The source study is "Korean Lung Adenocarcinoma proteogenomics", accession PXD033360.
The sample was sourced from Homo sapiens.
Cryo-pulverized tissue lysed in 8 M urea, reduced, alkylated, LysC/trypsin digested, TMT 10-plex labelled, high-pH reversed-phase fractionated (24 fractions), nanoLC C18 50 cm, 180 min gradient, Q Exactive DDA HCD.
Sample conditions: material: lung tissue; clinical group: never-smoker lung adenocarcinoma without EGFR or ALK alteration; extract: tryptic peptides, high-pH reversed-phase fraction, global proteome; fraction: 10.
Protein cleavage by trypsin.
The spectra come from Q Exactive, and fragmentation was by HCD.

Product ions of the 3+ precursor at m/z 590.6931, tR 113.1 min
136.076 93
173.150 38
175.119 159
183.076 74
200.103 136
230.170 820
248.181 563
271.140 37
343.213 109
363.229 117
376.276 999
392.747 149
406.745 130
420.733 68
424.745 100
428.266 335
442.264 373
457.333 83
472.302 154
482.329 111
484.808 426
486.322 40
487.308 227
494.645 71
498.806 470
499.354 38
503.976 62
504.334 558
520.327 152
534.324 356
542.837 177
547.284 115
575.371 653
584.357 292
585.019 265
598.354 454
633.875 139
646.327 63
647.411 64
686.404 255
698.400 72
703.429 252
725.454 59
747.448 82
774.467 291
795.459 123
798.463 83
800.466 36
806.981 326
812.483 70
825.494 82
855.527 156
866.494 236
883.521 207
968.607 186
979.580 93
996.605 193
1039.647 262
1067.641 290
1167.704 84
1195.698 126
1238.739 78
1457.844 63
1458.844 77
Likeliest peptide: [+229.1629]-LRPESALAQAQK[+229.1629] [firm]
PTMs: a TMT 6/10/11-plex tag on the N-terminus and a TMT 6/10/11-plex tag on K12 | Monoisotopic mass: 1769.0565 Da | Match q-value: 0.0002 | Organism: Homo sapiens | Observed mass: 1769.057 Da
What each peak is: 376.276 y1, 504.334 y2, 575.371 y3, 703.429 y4, 774.467 y5, 499.354 b2, 725.454 b4, 363.229 b4++, 812.483 b5, 406.745 b5++, 883.521 b6, 442.264 b6++, 996.605 b7, 498.806 b7++, 1067.641 b8, 534.324 b8++, 1195.698 b9, 598.354 b9++, 633.875 b10++, 486.322 y2-H2O, 487.308 y2-NH3, 686.404 y4-NH3, 482.329 b2-NH3, 795.459 b5-NH3, 866.494 b6-NH3, 979.580 b7-NH3, 855.527 a6, 968.607 a7, 1039.647 a8, 1167.704 a9, 585.019 parent-NH3+++, 200.103 internal AQ, 271.140 internal AQA, 230.170 tag ion